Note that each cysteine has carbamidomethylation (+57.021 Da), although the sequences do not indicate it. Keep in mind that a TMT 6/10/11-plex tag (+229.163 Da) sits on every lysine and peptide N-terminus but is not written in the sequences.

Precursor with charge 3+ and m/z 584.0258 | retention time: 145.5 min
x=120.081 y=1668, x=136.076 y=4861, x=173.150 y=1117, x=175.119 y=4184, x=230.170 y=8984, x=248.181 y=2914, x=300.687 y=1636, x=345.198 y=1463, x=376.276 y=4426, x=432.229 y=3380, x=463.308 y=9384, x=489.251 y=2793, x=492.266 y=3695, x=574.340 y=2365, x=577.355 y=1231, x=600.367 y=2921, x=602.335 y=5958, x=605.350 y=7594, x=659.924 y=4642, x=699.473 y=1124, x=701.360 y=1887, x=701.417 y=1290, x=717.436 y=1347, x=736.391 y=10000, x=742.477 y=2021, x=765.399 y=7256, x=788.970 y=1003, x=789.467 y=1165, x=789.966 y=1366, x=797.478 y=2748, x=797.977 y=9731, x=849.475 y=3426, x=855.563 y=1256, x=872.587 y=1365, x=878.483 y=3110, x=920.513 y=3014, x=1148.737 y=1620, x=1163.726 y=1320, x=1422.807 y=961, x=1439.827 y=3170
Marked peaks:
y1	175.119
y5	872.587
y7	1148.737
y9^2	659.924
y10^2	717.436
b2	432.229
b3	489.251
b4	602.335
b5	765.399
b6	878.483
y4-NH3	742.477
y5-NH3	855.563
a4	574.340
Y immonium	136.076
tag ion	230.170
Peptide: SDGIYIINLKR, 0.99
Modifications: only the fixed ones
Mass error: +0.1 ppm
Explained intensity: 41%
Cleavages seen: 7 of 10
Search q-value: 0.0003
Neutral mass: 1749.056 Da
Residues whose order the peaks leave open: I7-K10
Probably co-isolated: DFLMLAQTHSK/3 at m/z 583.66, with y1 376.276, y2 463.308, b2 492.266, y3 600.367, b3 605.350, y4 701.417, b4 736.391, b5 849.475, b6 920.513

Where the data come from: Sampled organism(s): Homo sapiens. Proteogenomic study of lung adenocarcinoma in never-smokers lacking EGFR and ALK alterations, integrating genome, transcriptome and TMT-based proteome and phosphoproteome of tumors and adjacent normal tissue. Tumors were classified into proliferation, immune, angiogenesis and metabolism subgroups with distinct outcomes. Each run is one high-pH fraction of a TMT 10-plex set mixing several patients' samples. Cryo-pulverized tissue lysed in 8 M urea, reduced, alkylated, LysC/trypsin digested, TMT 10-plex labelled, high-pH reversed-phase fractionated (24 fractions), nanoLC C18 50 cm, 180 min gradient, Q Exactive DDA HCD. Sample details: material: lung tissue; clinical group: never-smoker lung adenocarcinoma without EGFR or ALK alteration; extract: tryptic peptides, high-pH reversed-phase fraction, global proteome; fraction: 20. Peptides were generated by digestion with trypsin. Instrument used: Q Exactive. Fragmentation used: HCD.